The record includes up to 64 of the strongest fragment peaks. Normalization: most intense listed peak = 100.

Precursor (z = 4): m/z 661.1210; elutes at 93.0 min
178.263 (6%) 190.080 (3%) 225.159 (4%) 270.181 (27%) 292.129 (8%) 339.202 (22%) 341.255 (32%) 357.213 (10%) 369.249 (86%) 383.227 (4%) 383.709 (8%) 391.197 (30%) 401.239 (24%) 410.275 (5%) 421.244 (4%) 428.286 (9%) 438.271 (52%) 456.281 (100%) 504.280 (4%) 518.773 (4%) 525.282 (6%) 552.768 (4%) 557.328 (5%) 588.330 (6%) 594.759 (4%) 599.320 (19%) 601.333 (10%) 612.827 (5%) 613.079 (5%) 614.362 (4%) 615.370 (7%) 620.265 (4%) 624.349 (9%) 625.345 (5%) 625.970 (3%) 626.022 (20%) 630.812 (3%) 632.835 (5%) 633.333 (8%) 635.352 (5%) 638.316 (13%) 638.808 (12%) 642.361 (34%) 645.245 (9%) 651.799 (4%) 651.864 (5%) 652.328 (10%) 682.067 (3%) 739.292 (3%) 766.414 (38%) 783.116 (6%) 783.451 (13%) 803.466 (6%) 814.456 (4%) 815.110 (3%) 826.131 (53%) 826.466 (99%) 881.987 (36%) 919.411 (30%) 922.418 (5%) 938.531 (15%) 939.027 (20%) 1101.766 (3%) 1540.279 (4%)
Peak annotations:
766.414: y6+
383.709: y6++
803.466: y14++
814.456: y21+++
518.773: b9++
632.835: b11++ +EV
881.987: b16++
588.330: b16+++
938.531: b17++ +I
626.022: b17+++
783.116: b21+++
826.131: b22+++ +E
652.328: y5-NH3+
624.349: y11-NH3++
270.181: int GVI
341.255: int VIK
504.280: int KFVE
601.333: int PKFVE
633.333: b11++ isotope
783.451: b21+++ isotope
826.466: b22+++ isotope
939.027: b17++ isotope
Candidate: SIERNPPIEEVIKTGVIPKFVEF
Match confidence: 90%
Other possibilities: nothing close
PTMs: none | Backbone bonds with an ion: 7 of 22 | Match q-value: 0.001 | Organism: Chlamydomonas reinhardtii | Measured neutral mass: 2640.455 Da | Residues whose order the peaks leave open: S1-I2, E3-E9, E10-V11, I12-V16, P18-V21

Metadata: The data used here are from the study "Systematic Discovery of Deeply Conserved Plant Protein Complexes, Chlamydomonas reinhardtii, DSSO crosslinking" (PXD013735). Material from Chlamydomonas reinhardtii was analysed. Sample details: run type: fraction series; strain: UTEX 90; material: whole-cell native extract; treatment: DSSO crosslinking (0.5 mM, 1 hour); extract: size exclusion chromatography fraction of native extract; fraction: SEC fraction 15. Enzyme: chymotrypsin. The instrument was Orbitrap Fusion Lumos, and the fragmentation method was CID.